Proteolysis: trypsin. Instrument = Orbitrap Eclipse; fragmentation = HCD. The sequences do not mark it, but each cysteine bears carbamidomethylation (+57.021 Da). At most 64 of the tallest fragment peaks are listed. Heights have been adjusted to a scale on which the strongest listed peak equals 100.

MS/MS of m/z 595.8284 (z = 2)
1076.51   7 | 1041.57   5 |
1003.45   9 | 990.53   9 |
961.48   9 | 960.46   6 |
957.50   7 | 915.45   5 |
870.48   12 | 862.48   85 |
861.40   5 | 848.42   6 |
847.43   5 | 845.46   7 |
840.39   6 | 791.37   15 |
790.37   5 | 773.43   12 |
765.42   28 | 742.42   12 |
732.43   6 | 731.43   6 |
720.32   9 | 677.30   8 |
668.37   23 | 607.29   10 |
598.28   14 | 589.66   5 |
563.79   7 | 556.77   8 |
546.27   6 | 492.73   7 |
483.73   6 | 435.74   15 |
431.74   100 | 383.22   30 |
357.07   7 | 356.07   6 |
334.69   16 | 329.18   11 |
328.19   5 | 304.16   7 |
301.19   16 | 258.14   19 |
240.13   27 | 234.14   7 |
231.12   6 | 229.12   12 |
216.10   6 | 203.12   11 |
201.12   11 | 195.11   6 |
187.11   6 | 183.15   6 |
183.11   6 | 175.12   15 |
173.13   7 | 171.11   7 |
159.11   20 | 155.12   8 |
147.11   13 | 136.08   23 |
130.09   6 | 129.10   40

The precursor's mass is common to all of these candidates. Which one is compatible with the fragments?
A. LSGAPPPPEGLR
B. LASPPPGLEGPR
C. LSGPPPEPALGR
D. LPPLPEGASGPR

Option A, LSGAPPPPEGLR. How many b and y ions does each candidate match? 11 for A, 2 for B, 4 for C and 2 for D.

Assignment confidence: confident, 99%
Peak assignments: 171.11 internal GL, 173.13 a(2), 175.12 y(1), 183.11 b(2)-H2O, 195.11 internal PP, 201.12 b(2), 216.10 internal SGA, 240.13 b(3)-H2O, 258.14 b(3), 301.19 a(4), 329.18 b(4), 334.69 y(6)++, 383.22 y(7)++, 431.74 y(8)++, 668.37 y(6), 765.42 y(7), 862.48 y(8), 990.53 y(10)